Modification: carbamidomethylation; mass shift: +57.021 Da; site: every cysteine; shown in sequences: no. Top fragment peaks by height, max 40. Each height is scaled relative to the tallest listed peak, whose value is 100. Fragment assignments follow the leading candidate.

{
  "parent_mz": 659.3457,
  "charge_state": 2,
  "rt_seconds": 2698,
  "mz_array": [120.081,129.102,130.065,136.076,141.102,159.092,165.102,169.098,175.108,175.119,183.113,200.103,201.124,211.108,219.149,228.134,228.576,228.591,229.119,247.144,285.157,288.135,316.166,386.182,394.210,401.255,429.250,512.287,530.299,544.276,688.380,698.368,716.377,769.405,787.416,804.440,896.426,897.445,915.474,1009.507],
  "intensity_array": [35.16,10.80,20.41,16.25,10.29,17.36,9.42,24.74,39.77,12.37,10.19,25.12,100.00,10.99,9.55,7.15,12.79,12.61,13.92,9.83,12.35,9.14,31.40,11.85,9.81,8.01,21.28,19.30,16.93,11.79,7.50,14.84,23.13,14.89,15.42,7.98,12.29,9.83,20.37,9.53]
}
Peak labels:
mz,ion
175.108,y2+ +VG
229.119,b2+ +DI
544.276,b5+ +PAF
285.157,y3-H2O+
211.108,b2-H2O+
201.124,a2+
316.166,internal-PAF
386.182,internal-WAQ
429.250,internal-IPAF
530.299,internal-PAFLT
716.377,internal-PAFLTW
120.081,immonium F
159.092,immonium W
Peptide: DIPAFLTWAQVG - highly likely, 90%
Mods: none | Theoretical neutral mass: 1316.6765 Da | Precursor error: +0.3 ppm | Explained intensity: 50% | Organism: Homo sapiens | Neutral mass: 1316.677 Da

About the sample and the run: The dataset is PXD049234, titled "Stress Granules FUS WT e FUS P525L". Source organism: Homo sapiens. Conditions of this sample: material: stress granule immunoprecipitate; genotype: FUS P525L; treatment: anti-GFP pull-down (GFP-G3BP1); stress: sodium arsenite 0.5 mM. Digestion: trypsin. The fragmentation method was HCD, and the measurements were made on Orbitrap Exploris 480.